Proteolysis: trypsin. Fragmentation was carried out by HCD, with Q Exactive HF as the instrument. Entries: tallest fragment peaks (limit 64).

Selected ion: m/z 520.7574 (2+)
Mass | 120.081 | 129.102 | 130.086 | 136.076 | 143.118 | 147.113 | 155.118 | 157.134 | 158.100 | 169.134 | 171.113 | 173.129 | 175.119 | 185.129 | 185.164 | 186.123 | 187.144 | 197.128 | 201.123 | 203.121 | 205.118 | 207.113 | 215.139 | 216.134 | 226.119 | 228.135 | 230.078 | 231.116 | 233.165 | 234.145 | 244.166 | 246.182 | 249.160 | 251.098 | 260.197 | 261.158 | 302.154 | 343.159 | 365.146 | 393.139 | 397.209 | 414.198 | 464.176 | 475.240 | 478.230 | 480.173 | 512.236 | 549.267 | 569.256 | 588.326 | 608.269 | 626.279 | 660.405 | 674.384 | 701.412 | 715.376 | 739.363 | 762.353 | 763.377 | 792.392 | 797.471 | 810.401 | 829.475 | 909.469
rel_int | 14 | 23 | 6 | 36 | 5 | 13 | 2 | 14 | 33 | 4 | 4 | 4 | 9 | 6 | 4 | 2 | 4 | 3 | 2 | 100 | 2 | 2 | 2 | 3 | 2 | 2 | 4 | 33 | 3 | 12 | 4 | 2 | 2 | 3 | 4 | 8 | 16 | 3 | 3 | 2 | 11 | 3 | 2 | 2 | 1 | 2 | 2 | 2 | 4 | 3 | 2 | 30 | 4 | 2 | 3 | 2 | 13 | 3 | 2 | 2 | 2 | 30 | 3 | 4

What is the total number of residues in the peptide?
10 amino acid residues.

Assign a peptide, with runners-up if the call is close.
MVAIGGDYSK, 0.99

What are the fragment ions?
{"129.10": "y1-18", "130.09": "y1-17", "136.08": "Y immonium", "143.12": "int(VA-28)", "147.11": "y1", "157.13": "int(AI-28)", "171.11": "int(VA)", "185.13": "int(AI)", "203.12": "a2", "216.13": "y2-18", "228.14": "int(IGG)", "230.08": "int(GGD)", "231.12": "b2", "234.15": "y2", "302.15": "b3", "343.16": "int(IGGD)", "393.14": "int(GGDY)", "397.21": "y3", "512.24": "y4", "569.26": "y5", "608.27": "y6-18", "626.28": "y6", "739.36": "y7", "792.39": "y8-18", "810.40": "y8", "909.47": "y9"}

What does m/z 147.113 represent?
At m/z 147.113 the ion is y1, which denotes the last residue (K), charge 1+.